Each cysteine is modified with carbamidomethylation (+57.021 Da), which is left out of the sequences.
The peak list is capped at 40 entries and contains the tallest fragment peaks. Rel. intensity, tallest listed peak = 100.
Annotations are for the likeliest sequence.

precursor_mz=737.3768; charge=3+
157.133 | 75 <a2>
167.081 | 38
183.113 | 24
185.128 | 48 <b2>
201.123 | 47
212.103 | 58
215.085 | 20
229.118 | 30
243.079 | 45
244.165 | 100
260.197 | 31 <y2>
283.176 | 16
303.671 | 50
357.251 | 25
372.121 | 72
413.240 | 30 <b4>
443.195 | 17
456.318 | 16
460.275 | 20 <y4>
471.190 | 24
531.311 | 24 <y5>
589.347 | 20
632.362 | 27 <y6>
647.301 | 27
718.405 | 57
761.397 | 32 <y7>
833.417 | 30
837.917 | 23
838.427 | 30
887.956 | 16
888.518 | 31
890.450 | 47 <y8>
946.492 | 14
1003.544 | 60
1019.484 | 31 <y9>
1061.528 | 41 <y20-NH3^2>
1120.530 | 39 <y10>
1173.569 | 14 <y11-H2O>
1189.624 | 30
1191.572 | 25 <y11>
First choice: AILDLFAAGFATEEETAAEIK (99%)
Mass error: -3.1 ppm | Explained intensity: 34% | Bonds covered: 11 of 20 | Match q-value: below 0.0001 | Source protein: Threonine synthase (IGS65_007990, A0AAX1K1Z2) | Taxon: Streptococcus mutans

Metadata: Taxon: Streptococcus mutans serotype C. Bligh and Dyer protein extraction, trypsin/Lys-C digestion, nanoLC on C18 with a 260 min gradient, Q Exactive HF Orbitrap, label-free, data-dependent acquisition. Sample details: material: cytoplasmic membrane; medium: Terleckyj defined medium; genotype: wild type. Protease used: trypsin. Tandem mass spectra were obtained on Q Exactive HF.